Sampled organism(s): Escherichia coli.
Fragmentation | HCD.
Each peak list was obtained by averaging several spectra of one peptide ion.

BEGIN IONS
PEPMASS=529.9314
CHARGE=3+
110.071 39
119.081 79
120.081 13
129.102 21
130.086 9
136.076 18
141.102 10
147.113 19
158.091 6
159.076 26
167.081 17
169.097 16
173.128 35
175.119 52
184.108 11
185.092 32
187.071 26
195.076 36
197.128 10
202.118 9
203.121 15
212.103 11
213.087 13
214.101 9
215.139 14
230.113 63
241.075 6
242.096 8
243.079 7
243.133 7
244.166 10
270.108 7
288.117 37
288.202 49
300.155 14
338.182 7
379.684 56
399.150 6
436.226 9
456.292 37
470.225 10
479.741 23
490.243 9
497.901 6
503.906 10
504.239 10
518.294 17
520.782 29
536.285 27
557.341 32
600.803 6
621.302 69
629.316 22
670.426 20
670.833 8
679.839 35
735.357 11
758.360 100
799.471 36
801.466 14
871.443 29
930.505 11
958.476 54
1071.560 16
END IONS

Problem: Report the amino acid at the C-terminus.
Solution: Arginine, i.e. R.

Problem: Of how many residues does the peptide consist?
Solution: 14 residues.

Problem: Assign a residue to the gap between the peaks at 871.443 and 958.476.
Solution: The distance between the peaks is 87.033, which fits the residue mass of serine (S), 87.032.

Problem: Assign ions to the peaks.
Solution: {"y(1)": 175.119, "y(2)": 288.202, "y(4)": 518.294, "y(5)": 621.302, "y(6)": 758.360, "y(6)^2": 379.684, "y(7)": 871.443, "y(7)^2": 436.226, "y(8)": 958.476, "y(8)^2": 479.741, "y(9)": 1071.560, "y(9)^2": 536.285, "y(10)^2": 600.803, "y(11)^2": 629.316, "y(12)^2": 679.839, "b(2)": 230.113, "y(1)-17": 158.091, "y(12)-18^2": 670.833, "y(13)-17^2": 735.357, "b(2)-18": 212.103, "b(2)-17": 213.087, "a(2)": 202.118, "internal-TG": 159.076, "internal-GE": 187.071, "internal-EL-28": 215.139, "internal-HC": 241.075, "internal-EL": 243.133, "internal-TGE-18": 270.108, "internal-TGE": 288.117, "internal-GEL": 300.155, "internal-SIH": 338.182, "imm(H)": 110.071}

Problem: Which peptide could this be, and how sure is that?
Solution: TQTGELSIHCTELR, probability 99%

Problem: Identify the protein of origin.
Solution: Lysine--tRNA ligase, heat inducible (lysU, P0A8N5), residues 131 to 144.